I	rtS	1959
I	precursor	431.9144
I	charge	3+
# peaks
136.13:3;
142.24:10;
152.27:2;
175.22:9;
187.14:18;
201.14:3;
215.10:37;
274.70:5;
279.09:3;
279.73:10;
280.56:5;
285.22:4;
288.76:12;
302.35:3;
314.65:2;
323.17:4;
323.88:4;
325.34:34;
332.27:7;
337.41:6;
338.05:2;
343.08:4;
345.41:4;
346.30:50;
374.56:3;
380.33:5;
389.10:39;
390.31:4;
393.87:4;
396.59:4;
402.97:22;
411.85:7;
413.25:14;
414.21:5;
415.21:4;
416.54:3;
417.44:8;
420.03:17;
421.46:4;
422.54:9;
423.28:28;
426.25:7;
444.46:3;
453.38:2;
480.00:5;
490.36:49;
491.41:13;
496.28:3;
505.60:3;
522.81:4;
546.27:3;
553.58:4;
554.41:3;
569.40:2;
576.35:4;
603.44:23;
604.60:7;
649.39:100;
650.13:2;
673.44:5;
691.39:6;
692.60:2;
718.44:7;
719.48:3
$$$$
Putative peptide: RQKYDITTLR
How sure: secure
Alternatives: -
Calculated monoisotopic mass: 1292.7201 Da; Matched intensity: 41%; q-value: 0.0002; Species: Mus musculus; Neutral mass: 1292.721 Da; Residues whose order the peaks leave open: T8-L9
Interpreted peaks:
y1 175.22
y3 389.10
y4 490.36
y5 603.44
y6 718.44
y9++ 569.40
b2 285.22
b3 413.25
b4 576.35
b4++ 288.76
b5 691.39
b5++ 346.30
b6++ 402.97
b4-H2O++ 279.73
imm. Y 136.13
b3 iso1 414.21
y4 iso1 491.41
y5 iso1 604.60
y6 iso1 719.48

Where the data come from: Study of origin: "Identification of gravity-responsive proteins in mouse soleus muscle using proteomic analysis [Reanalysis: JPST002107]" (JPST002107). The sample was prepared from Mus musculus. Digested with trypsin. The spectra come from LTQ Orbitrap Elite, and fragmentation was by CID. Expect fragment mass errors of up to 0.5 m/z.